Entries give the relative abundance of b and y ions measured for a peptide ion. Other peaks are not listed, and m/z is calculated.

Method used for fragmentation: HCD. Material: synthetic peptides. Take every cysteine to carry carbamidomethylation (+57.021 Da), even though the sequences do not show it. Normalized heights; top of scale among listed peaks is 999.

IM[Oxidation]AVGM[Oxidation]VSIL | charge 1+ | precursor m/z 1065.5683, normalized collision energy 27
(934.4736, 490) = b9
(821.3896, 350) = b8
(805.4488, 240) = y8
(734.3575, 999) = b7
(635.2891, 559) = b6
(431.2323, 330) = b4
(332.1638, 220) = b3

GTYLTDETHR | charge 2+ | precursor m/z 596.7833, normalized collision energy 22
(1034.4901, 83) = y8
(871.4268, 333) = y7
(758.3428, 999) = y6
(657.2951, 416) = y5
(542.2681, 166) = y4
(536.2715, 83) = b5
(517.7487, 833) = y8 2+
(436.2170, 250) = y7 2+
(435.2238, 166) = b4
(413.2256, 83) = y3
(322.1397, 416) = b3

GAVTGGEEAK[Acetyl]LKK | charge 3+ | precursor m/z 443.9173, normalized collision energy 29
(1102.6102, 20) = y10
(1001.5626, 120) = y9
(944.5411, 60) = y8
(887.5197, 40) = y7
(758.4771, 120) = y6
(629.4344, 100) = y5
(601.3430, 210) = y11 2+
(558.3973, 50) = y4
(551.8088, 999) = y10 2+
(501.2849, 539) = y9 2+
(472.7742, 140) = y8 2+
(444.2635, 30) = y7 2+
(388.2918, 40) = y3
(379.7422, 20) = y6 2+
(329.1819, 30) = b4
(275.2078, 50) = y2
(228.1343, 60) = b3
(147.1128, 70) = y1
(129.0659, 100) = b2